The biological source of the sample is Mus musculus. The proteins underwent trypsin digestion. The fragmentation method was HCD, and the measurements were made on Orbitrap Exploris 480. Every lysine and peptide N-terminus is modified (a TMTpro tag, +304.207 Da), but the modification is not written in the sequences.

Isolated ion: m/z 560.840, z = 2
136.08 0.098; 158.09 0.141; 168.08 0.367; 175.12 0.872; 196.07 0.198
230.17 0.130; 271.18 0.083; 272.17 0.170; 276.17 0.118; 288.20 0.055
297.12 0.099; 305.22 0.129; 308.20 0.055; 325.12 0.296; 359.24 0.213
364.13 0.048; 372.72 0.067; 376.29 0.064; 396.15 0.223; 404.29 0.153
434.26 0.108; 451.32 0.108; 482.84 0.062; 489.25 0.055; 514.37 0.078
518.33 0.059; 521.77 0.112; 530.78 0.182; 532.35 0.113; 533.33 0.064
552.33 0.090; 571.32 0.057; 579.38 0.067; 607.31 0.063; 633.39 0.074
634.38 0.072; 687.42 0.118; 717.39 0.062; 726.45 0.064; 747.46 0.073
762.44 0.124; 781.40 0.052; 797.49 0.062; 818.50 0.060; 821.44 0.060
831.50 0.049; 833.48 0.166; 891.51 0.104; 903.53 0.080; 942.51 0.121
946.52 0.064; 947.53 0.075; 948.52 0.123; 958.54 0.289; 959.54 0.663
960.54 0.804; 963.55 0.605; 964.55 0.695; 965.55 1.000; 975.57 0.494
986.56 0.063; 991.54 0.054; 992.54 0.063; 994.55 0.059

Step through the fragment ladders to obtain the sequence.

A neutral mass of 1119.665 Da follows from the precursor at m/z 560.840 with charge 2+.

The y ions, taken from the C-terminus, build up from water plus a proton (19.018):
y1 175.12: +156.10 = R
y2 288.20: +113.08 = L/I
y3 359.24: +71.04 = A
y? 717.39: +358.15 = a stretch of undetermined residues
Subtract the last y ion from the whole peptide (MH+): 403.28 = V with the terminal +304.21

b series, N-terminal residue first, counted from a proton (1.007):
b1 404.29: +403.28 = V with the terminal +304.21
b2 532.35: +128.06 = Q
b3 633.39: +101.04 = T
b4 762.44: +129.05 = E
b5 833.48: +71.04 = A
The last b ion falls 269.18 short of MH+ minus water, which corresponds to perhaps L/I + R (order unknown)

The peptide in the match is VQTEALR, at 1119.657 Da by calculation. Caveat: nothing in these steps tells L from I.

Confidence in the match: very high
Fragment assignments: 175.12 [y1]; 359.24 [y3]; 833.48 [b5]; 404.29 [b1]; 158.09 [y1-17]; 305.22 [whole tag]; 762.44 [b4]; 532.35 [b2]; 271.18 [y2-17]; 633.39 [b3]; 376.29 [a1]; 717.39 [y6]; 571.32 [y5-18]; 288.20 [y2]